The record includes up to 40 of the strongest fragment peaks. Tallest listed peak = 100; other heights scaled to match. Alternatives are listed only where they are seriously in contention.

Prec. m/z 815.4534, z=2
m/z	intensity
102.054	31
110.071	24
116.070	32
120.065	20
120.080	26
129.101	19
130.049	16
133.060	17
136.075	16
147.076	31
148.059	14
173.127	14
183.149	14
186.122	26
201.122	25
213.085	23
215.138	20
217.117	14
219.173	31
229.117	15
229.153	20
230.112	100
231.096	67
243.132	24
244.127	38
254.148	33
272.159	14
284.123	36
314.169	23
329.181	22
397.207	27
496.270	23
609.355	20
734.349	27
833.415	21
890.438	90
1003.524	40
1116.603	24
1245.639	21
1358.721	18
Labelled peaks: 102.054 is Imm-E; 129.101 is y1-H2O; 254.148 is b3-H2O; 272.159 is b3; 496.270 is b5-H2O; 609.355 is b6-H2O; 734.349 is y6; 833.415 is y7; 890.438 is y8; 1003.524 is y9; 1116.603 is y10; 1245.639 is y11; 1358.721 is y12
Interpretation: ATVLELLGVTEEDLK (very strong, 99%)
Cleavages seen: 7 of 14
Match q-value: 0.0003
Order taken from the database: A1-V3, T10-K15

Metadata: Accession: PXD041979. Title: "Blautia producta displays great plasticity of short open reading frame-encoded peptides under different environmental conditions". Origin (species): Blautia producta ATCC 27340 = DSM 2950. Experimental condition: strain: DSM 2950; genome: CP039126; material: cells; time: exponential phase; medium: YCFA; extract: low-molecular-weight fraction, basic depletion (ACN/TEAB). Proteins were digested with trypsin. Fragmentation was done with HCD.